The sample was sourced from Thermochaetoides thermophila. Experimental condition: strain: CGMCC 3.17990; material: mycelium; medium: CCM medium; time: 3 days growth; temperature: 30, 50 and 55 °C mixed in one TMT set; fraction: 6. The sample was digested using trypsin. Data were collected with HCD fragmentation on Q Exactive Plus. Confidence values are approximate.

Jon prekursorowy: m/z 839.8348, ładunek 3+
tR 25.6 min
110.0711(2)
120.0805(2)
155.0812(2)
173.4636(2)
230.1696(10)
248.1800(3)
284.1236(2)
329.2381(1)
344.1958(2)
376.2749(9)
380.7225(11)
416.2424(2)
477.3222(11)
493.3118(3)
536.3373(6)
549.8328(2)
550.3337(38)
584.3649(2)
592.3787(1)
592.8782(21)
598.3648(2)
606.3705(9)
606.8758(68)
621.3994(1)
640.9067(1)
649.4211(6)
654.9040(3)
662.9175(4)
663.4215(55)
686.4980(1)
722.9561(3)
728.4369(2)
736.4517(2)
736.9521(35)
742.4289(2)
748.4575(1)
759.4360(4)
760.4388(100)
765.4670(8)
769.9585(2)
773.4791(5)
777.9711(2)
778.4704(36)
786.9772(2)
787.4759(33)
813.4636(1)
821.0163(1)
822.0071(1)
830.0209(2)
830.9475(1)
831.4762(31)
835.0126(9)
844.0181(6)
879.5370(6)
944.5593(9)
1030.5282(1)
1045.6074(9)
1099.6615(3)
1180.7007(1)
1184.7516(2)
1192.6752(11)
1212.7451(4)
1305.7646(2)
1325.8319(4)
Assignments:
immonium F 120.0805
PG internal 155.0812
whole tag 230.1696
PGE internal 284.1236
b1 329.2381
y1 376.2749
y5^2+ 380.7225
y6^2+ 416.2424
y2 477.3222
b5^2+ 493.3118
b6^2+ 550.3337
b7-NH3^2+ 598.3648
y3 606.3705
b7^2+ 606.8758
b8-NH3^2+ 654.9040
b8^2+ 663.4215
b2 686.4980
b9-NH3^2+ 728.4369
b9^2+ 736.9521
y5-H2O 742.4289
y5 760.4388
b10-H2O^2+ 778.4704
b10^2+ 787.4759
y6-H2O 813.4636
y6 831.4762
b11-H2O^2+ 835.0126
b11^2+ 844.0181
b12^2+ 879.5370
y7 944.5593
y8 1045.6074
b6 1099.6615
a7 1184.7516
y9 1192.6752
b7 1212.7451
y10 1305.7646
b8 1325.8319
Peptide: (tmt)-VK(tmt)GQNNLIFTLAPGETK(tmt) [confident, 99%]
Mods: a TMT 6/10/11-plex tag on the N-terminus, a TMT 6/10/11-plex tag on K2 and a TMT 6/10/11-plex tag on K17
Calculated monoisotopic mass: 2516.4935 Da
Protein's organism: Chaetomium thermophilum
Observed mass: 2516.483 Da
Order not shown by the fragments: G3-N5, P13-G14